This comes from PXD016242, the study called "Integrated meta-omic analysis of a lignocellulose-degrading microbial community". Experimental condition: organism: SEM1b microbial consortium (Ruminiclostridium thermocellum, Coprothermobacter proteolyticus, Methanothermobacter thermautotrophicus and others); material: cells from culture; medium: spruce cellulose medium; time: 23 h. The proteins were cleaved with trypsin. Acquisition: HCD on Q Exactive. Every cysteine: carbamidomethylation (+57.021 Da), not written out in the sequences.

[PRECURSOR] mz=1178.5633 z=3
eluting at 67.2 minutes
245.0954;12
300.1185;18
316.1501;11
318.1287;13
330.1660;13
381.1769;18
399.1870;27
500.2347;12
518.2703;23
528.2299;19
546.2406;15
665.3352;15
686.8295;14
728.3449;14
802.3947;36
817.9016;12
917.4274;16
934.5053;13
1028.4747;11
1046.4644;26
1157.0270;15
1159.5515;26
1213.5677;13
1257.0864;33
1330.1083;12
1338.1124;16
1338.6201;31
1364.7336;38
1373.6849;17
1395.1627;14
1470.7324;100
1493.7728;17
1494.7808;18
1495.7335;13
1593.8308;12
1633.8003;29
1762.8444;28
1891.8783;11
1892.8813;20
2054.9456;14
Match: DISTEVTLYSLEQYEEYPTLLEDHFGGSQR[Methyl] (moderate)
Neutral mass: 3532.668 Da
Fragment annotation:
ion	m/z
y13	1470.7324
y7	802.3947
y22²⁺ iso1	1338.6201
y14	1633.8003
y15	1762.8444
b4-H2O	399.1870
y10	1159.5515
y9	1046.4644
y5	518.2703
y16 iso1	1892.8813
b5-H2O	528.2299
int. STE-H2O	300.1185
y12	1373.6849
y22²⁺	1338.1124
y8	917.4274
b5	546.2406
y6	665.3352
y17	2054.9456
b7-H2O	728.3449
int. STE	318.1287
int. TEV	330.1660
b3	316.1501
y16	1891.8783